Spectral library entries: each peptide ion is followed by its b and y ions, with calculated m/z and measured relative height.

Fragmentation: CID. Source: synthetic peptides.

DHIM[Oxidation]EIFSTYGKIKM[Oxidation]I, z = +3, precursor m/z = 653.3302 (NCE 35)
	253.09:0.34 <b2>
	279.14:0.19 <y2>
	353.22:0.03 <y6^2>
	366.18:0.22 <b3>
	378.17:0.06 <b6^2>
	407.23:0.12 <y3>
	434.75:0.12 <y7^2>
	451.71:0.09 <b7^2>
	485.28:0.12 <y8^2>
	495.22:0.06 <b8^2>
	513.21:0.09 <b4>
	520.32:0.22 <y4>
	528.79:0.22 <y9^2>
	545.75:0.06 <b9^2>
	602.33:0.16 <y10^2>
	642.26:0.47 <b5>
	658.87:0.06 <y11^2>
	705.43:0.66 <y6>
	719.84:0.09 <b12^2>
	723.39:0.12 <y12^2>
	755.34:0.47 <b6>
	776.38:0.47 <b13^2>
	796.91:0.59 <y13^2>
	840.43:0.84 <b14^2>
	853.45:1.00 <y14^2>
	868.50:0.38 <y7>
	902.41:0.28 <b7>
	913.94:0.09 <b15^2>
	969.54:0.16 <y8>
	989.44:0.09 <b8>
	1056.58:0.16 <y9>
	1090.49:0.06 <b9>
	1203.64:0.06 <y10>

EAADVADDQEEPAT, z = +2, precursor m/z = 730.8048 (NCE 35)
	288.16:0.30 <y3>
	387.15:0.03 <b4>
	417.20:0.04 <y4>
	486.22:0.13 <b5>
	546.24:0.01 <y5>
	557.26:0.10 <b6>
	672.28:0.08 <b7>
	674.30:0.04 <y6>
	787.31:0.05 <b8>
	789.33:0.06 <y7>
	904.35:0.10 <y8>
	915.37:0.04 <b9>
	975.39:0.17 <y9>
	1044.41:0.13 <b10>
	1074.46:0.03 <y10>
	1173.45:1.00 <b11>
	1189.49:0.03 <y11>
	1341.54:0.02 <b13>

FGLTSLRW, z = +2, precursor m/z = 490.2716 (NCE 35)
	205.10:0.45 <y1>
	318.18:0.26 <b3>
	361.20:0.17 <y2>
	388.23:0.14 <y6^2>
	416.74:0.02 <y7^2>
	419.23:0.25 <b4>
	474.28:0.20 <y3>
	506.26:0.03 <b5>
	561.31:0.59 <y4>
	619.34:0.03 <b6>
	662.36:1.00 <y5>
	775.45:0.68 <y6>
	832.47:0.13 <y7>

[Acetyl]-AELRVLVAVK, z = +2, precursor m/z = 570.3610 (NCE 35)
	243.10:0.02 <b2>
	246.18:0.14 <y2>
	306.18:0.01 <b5^2>
	317.22:0.18 <y3>
	356.18:0.02 <b3>
	362.72:0.11 <b6^2>
	412.26:0.13 <b7^2>
	416.29:0.13 <y4>
	447.77:0.05 <b8^2>
	449.32:0.90 <y8^2>
	497.31:0.01 <b9^2>
	512.28:0.08 <b4>
	513.84:0.06 <y9^2>
	529.37:0.05 <y5>
	611.35:0.13 <b5>
	628.44:0.06 <y6>
	724.44:0.34 <b6>
	784.54:0.02 <y7>
	823.50:0.64 <b7>
	894.54:1.00 <b8>
	897.62:0.03 <y8>
	993.61:0.85 <b9>

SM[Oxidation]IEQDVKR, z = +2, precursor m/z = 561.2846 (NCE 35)
	175.12:0.26 <y1>
	235.07:0.45 <b2>
	259.16:0.02 <y4^2>
	303.21:0.26 <y2>
	323.19:0.01 <y5^2>
	348.16:0.15 <b3>
	387.71:0.17 <y6^2>
	402.28:0.28 <y3>
	444.25:0.69 <y7^2>
	474.23:0.04 <b8^2>
	477.20:0.26 <b4>
	517.31:0.70 <y4>
	605.26:0.10 <b5>
	645.37:0.77 <y5>
	720.29:0.22 <b6>
	774.41:0.76 <y6>
	819.36:0.09 <b7>
	887.49:1.00 <y7>
	947.45:0.05 <b8>

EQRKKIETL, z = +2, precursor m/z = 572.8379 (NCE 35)
	233.15:0.11 <y2>
	362.19:0.05 <y3>
	392.25:0.06 <b6^2>
	414.21:0.06 <b3>
	444.29:0.05 <y7^2>
	456.77:0.43 <b7^2>
	475.28:0.06 <y4>
	507.29:0.90 <b8^2>
	508.32:1.00 <y8^2>
	542.30:0.17 <b4>
	603.37:0.10 <y5>
	670.40:0.20 <b5>
	731.47:0.09 <y6>
	783.48:0.23 <b6>
	887.57:0.02 <y7>
	912.53:0.16 <b7>